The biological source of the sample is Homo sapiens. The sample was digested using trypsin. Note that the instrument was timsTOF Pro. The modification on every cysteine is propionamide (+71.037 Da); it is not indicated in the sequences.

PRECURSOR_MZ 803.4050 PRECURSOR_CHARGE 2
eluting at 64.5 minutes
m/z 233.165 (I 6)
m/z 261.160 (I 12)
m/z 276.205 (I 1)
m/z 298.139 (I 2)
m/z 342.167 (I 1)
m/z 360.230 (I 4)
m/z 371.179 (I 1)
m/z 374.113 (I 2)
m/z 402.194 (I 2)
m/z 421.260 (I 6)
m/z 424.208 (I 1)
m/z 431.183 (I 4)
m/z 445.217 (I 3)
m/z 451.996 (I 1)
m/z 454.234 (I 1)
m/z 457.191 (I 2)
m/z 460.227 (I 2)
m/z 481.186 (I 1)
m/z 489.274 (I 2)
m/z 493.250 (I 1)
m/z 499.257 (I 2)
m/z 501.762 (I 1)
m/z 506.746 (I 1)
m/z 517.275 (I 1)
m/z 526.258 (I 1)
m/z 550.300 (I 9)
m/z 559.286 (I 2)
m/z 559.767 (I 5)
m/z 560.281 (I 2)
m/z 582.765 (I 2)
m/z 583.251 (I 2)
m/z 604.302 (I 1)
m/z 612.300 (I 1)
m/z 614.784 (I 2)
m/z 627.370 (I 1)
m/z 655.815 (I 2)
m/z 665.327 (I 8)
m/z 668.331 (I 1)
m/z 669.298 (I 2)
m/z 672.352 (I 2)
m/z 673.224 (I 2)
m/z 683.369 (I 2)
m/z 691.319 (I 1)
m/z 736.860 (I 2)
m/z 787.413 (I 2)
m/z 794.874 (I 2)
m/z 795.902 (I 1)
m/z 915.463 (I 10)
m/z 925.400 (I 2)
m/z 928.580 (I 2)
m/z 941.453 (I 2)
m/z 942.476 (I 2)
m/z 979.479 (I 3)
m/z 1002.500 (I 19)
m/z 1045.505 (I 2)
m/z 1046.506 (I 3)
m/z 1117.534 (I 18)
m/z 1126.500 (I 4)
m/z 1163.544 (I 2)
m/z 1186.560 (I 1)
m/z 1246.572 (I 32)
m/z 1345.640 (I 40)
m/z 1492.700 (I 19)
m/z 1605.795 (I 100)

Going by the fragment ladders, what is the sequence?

The precursor sits at m/z 803.4050 with charge 2+, so the neutral mass is 1604.795 Da.

The y-ion series, read from the C-terminus, with a start of 19.018 (water plus a proton):
y? 421.260: +402.242 = an unread stretch
y? 550.300: +129.040 = E
y? 665.327: +115.027 = D
y? 915.463: +250.136 = a gap, perhaps H + L/I
y? 1002.500: +87.037 = S
y? 1117.534: +115.034 = D
y? 1246.572: +129.038 = E
y? 1345.640: +99.068 = V
y? 1492.700: +147.060 = F
Mass difference, last y ion to MH+: 113.10 = L/I

Start at 1.007 (a proton) and follow the b series from the N-terminus:
b2 261.160: +260.153 = a gap, perhaps F + L/I
b3 360.230: +99.070 = V
b4 489.274: +129.044 = E
b5 604.302: +115.028 = D
b6 691.319: +87.017 = S

Partial sequence: LFVEDS[gap 250.136]DE[gap 402.242]. L stands for leucine or isoleucine, which have the same mass.

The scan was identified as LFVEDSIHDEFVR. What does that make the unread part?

IH weighs 250.143, for the gap of 250.136.
FVR weighs 402.238, for the gap of 402.242.
Peptide mass: 1604.783 Da (calculated).

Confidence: very strong, 99%
Identified fragments: parent (1605.80), y11 (1345.64), y10 (1246.57), y12 (1492.70), y8 (1002.50), y9 (1117.53), b2 (261.16), y7 (915.46), y4 (550.30), y5 (665.33), a2 (233.17), y3 (421.26), b3 (360.23), b4 (489.27), parent-NH3 2+ (794.87), y10-H2O 2+ (614.78), y8 2+ (501.76), b6 (691.32), b5 (604.30), y8-NH3 2+ (493.25)